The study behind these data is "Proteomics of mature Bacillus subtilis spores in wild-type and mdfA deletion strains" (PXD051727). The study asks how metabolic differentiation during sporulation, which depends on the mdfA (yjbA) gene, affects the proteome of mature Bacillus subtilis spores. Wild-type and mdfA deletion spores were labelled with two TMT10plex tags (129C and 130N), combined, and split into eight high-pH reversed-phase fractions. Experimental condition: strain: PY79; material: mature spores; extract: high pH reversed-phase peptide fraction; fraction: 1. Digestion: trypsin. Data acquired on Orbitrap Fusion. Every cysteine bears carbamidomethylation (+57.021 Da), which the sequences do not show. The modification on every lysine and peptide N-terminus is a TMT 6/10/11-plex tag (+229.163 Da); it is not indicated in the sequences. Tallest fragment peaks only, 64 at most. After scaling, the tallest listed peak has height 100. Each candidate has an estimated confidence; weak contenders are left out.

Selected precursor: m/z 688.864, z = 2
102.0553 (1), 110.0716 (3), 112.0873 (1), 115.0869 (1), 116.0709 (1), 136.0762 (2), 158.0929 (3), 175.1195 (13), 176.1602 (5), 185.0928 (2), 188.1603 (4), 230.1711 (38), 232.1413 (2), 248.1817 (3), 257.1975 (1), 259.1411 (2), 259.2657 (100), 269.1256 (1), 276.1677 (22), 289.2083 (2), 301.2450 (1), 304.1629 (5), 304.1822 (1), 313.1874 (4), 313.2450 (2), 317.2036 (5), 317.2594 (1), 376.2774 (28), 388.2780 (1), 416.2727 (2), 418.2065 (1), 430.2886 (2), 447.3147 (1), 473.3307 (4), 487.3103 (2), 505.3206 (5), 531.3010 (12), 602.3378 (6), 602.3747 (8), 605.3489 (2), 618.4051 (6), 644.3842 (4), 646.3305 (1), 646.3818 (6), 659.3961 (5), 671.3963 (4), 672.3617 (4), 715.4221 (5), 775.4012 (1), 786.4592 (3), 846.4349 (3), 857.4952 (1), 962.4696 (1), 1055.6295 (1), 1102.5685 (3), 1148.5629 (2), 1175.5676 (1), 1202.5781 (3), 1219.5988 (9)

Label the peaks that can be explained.
102.0553: imm E, 112.0873: imm R-NH3, 158.0929: y1-NH3, 175.1195: y1, 230.1711: whole tag, 259.1411: y2-NH3, 276.1677: y2, 289.2083: a1, 317.2036: b1, 388.2780: a2, 416.2727: b2, 531.3010: b3, 602.3378: b4, 715.4221: b5, 775.4012: y7, 786.4592: b6, 846.4349: y8, 857.4952: b7

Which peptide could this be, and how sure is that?
SVDAIAAEDTR
Probability: 0.99

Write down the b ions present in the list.
b1, b2, b3, b4, b5, b6 and b7.

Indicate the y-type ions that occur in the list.
y1, y2, y7 and y8.

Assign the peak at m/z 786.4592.
The signal at m/z 786.4592 corresponds to b6, namely the first 6 residues (SVDAIA), charge 1+.

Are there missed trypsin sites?
Missed cleavages: none.